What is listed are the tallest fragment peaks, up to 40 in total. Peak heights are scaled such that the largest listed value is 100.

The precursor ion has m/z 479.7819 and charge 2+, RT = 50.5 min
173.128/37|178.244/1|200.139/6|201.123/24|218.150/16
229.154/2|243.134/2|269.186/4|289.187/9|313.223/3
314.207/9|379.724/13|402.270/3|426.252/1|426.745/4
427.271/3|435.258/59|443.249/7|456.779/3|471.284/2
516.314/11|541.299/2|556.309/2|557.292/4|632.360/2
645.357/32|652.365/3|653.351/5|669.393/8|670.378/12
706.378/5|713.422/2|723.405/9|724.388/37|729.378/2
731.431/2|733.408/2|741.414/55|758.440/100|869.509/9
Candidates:
- SLLENIAKA, probability 99%
Modifications: none
Molecular formula: C42H75N11O14
Calculated monoisotopic mass: 957.5495 Da
Mass error: -0.3 ppm
Cleavages seen: 7 of 8
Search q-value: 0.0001
Observed mass: 957.549 Da
Fragment ions: a(2) 173.13 | y(2)-H2O 200.14 | b(2) 201.12 | y(2) 218.15 | internal-LE 243.13 | y(3) 289.19 | internal-IAK 313.22 | b(3) 314.21 | y(7)^2+ 379.72 | y(4) 402.27 | b(8)-H2O^2+ 426.25 | b(8)-NH3^2+ 426.75 | b(8)^2+ 435.26 | b(4) 443.25 | y(5) 516.31 | b(5) 557.29 | y(6) 645.36 | b(6)-H2O 652.37 | b(6)-NH3 653.35 | b(6) 670.38 | a(7) 713.42 | b(7)-H2O 723.41 | b(7)-NH3 724.39 | b(7) 741.41 | y(7) 758.44 | b(8) 869.51

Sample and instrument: Sample origin: Homo sapiens. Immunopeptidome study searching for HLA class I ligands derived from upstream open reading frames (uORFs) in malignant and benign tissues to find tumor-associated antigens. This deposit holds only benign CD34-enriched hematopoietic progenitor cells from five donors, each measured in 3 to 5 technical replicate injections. The sample: material: CD34-enriched hematopoietic progenitor cells from mobilized blood; clinical group: benign (no hematological malignancy); extract: HLA class I peptides (W6/32 immunoaffinity); method: nano-LC-MS/MS, Orbitrap Fusion Lumos, CID, positive. Which protease was used? None; the peptides were measured undigested. Peptide fragmentation: CID.